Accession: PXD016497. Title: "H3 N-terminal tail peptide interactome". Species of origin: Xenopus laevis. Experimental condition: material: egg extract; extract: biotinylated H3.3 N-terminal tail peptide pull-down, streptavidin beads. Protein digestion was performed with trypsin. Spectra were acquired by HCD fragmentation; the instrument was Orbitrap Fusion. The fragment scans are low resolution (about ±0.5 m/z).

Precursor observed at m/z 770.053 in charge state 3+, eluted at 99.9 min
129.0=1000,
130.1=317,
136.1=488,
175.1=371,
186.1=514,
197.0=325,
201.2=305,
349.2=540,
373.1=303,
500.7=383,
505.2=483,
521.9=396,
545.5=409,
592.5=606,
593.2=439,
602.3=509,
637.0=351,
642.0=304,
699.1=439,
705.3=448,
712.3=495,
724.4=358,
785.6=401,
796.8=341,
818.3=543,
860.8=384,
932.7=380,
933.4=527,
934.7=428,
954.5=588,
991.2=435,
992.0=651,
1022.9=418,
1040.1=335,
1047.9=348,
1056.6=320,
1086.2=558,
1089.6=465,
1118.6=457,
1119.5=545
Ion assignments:
- 349.2: y3 +SDK
- 175.1: y3++
- 505.2: y5 +GV
- 705.3: y7 +LS
- 818.3: y8 +L
- 933.4: y9 +D
- 1118.6: y11 +GQ
- 954.5: y18++
- 129.0: y1-H2O
Candidate: SANQTNIFNSIGQDLLSGVSDK (90%)
PTMs: none; Chemical formula: C97H158N28O37; Backbone bonds with an ion: 7 of 21; Precursor neutral mass: 2307.137 Da; Residues whose order the peaks leave open: S1-Q4, T5-I11, G12-Q13, L16-S17, G18-V19, S20-K22